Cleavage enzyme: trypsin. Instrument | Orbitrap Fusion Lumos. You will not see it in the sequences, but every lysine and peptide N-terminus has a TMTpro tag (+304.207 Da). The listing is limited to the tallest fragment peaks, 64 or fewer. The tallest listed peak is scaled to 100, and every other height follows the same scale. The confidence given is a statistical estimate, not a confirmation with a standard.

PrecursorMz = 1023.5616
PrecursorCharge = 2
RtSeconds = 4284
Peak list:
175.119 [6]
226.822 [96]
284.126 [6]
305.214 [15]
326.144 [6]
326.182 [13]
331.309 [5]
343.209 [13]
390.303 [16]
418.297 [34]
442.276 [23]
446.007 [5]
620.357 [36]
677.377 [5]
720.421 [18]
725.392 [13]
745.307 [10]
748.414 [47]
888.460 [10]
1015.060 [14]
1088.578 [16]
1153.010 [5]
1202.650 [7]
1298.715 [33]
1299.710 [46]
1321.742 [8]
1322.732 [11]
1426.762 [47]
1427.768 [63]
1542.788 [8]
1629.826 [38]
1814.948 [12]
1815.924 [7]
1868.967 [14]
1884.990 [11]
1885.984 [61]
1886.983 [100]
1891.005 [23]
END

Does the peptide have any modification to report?
Modifications to report: none.

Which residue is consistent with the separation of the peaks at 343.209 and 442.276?
Between the peaks lies a gap of 99.067, matching valine (V), for which the residue mass is 99.068.

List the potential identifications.
LSDGAPLTVYPGEVPAR
Assignment confidence: secure

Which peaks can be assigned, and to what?
y14 iso1 = 1427.768; b5 = 748.414; y14 = 1426.762; y12 iso1 = 1299.710; b3 = 620.357; b1 = 418.297; y12 = 1298.715; y4 = 442.276; a5 = 720.421; y10 = 1088.578; a1 = 390.303; cleaved tag = 305.214; y7 = 725.392; y3 = 343.209; y3-NH3 = 326.182; y8 = 888.460; b10 = 1321.742; internal PGE = 284.126; y1 = 175.119; b4 = 677.377

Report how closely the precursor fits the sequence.
theoretical_mz=1023.5632; error=-1.5 ppm.

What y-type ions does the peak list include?
y1, y3, y4, y7, y8, y10, y12 and y14.

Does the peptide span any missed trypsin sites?
The peptide contains none.